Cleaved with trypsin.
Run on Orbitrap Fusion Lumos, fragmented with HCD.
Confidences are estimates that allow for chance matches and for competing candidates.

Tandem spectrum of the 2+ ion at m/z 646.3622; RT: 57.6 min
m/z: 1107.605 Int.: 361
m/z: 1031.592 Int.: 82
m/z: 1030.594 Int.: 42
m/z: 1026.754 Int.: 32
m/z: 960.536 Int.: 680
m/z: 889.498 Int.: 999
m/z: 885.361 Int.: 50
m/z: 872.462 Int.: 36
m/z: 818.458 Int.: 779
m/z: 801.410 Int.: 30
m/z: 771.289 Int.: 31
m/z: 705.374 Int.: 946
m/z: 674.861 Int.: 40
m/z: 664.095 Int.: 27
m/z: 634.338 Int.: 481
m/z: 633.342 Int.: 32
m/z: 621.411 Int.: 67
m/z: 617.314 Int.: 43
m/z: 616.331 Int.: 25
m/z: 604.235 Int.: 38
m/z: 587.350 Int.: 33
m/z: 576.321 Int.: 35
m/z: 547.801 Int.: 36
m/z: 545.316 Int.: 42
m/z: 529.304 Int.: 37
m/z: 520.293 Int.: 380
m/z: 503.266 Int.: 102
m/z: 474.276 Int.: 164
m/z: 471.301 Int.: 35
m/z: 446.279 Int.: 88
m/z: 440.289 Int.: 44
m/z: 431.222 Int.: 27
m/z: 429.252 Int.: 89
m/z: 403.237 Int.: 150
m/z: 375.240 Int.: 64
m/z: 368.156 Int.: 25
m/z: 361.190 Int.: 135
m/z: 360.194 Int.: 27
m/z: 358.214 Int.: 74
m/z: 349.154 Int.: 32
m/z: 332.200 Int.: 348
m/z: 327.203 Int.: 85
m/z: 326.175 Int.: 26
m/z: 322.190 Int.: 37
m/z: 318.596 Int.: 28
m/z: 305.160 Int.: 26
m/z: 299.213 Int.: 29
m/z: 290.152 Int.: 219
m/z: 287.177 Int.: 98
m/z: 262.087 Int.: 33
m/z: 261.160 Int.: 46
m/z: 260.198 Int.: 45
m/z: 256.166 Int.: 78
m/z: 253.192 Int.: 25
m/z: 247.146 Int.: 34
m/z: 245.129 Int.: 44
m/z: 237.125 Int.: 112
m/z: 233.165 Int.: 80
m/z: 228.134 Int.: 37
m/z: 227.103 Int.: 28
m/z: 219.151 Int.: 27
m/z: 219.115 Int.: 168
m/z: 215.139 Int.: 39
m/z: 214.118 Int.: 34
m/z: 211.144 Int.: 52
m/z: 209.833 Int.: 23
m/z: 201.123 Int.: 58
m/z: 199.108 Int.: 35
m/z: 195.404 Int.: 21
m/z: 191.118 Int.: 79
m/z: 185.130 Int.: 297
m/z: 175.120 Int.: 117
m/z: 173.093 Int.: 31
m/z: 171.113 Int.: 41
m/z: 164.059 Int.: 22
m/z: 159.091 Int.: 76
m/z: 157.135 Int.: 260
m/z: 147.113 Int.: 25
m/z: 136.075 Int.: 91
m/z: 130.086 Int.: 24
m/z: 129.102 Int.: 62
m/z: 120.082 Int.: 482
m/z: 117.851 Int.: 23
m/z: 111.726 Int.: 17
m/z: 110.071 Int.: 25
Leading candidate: ALFAALANPTFR, high
Molecular formula: C61H94N16O15
Error: +1.1 ppm
Cleavages seen: 9 of 11
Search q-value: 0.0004
Precursor neutral mass: 1290.710 Da
Order taken from the database: A1-L2, P9-T10
Assignments:
y8: 889.498
y6: 705.374
y7: 818.458
y9: 960.536
imm F: 120.082
y5: 634.338
y4: 520.293
y10: 1107.605
b3: 332.200
b2: 185.130
a2: 157.135
FAA internal: 290.152
FA internal: 219.115
b5: 474.276
b4: 403.237
y1: 175.120
y4-NH3: 503.266
a5: 446.279
AALA internal: 327.203
LF-CO internal: 233.165
FA-CO internal: 191.118
AAL internal: 256.166
a4: 375.240
LF internal: 261.160
y5-NH3: 617.314
PT-CO internal: 171.113
y2: 322.190
y8-NH3: 872.462
PT internal: 199.108
y2-NH3: 305.160
y5-H2O: 616.331